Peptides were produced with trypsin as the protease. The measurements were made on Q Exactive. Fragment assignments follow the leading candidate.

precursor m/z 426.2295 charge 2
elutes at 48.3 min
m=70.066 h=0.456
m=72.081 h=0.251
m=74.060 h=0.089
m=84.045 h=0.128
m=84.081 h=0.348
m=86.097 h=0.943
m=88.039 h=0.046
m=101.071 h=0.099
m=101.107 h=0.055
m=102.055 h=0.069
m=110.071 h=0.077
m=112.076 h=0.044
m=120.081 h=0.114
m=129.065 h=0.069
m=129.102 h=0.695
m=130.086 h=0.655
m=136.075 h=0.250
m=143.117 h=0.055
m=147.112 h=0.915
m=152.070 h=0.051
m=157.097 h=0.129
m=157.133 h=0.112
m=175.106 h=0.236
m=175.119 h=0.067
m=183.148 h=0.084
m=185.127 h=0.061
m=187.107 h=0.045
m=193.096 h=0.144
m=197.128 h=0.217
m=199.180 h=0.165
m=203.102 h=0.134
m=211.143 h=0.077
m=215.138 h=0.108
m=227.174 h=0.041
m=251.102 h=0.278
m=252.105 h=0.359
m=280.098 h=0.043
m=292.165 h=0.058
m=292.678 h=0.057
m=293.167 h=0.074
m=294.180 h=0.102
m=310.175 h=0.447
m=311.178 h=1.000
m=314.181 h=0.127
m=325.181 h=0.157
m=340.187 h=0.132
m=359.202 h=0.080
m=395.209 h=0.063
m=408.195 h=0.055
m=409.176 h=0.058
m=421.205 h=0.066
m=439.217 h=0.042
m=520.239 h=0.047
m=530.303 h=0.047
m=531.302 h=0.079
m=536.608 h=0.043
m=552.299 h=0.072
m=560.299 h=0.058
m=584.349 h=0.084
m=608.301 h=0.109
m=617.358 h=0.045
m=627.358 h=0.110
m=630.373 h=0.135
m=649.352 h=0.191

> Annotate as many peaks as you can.
* 147.11 = y1+ +K
* 310.18 = y2+ +Y
* 439.22 = y3+ +E
* 552.30 = y4+ +L
* 649.35 = y5+ +P
* 325.18 = y5++
* 203.10 = b2+ +TT
* 129.10 = y1-H2O+
* 130.09 = y1-NH3+
* 292.17 = y2-H2O+
* 421.21 = y3-H2O+
* 74.06 = a1+
* 175.11 = a2+
* 183.15 = int. PL-CO
* 211.14 = int. PL
* 340.19 = int. PLE
* 70.07 = P immonium
* 84.05 = E-H2O immonium
* 84.08 = K-NH3 immonium
* 86.10 = L/I immonium
* 101.11 = K immonium
* 102.06 = E immonium
* 136.08 = Y immonium

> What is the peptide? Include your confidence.
TTPLEYK (confidence 0.99)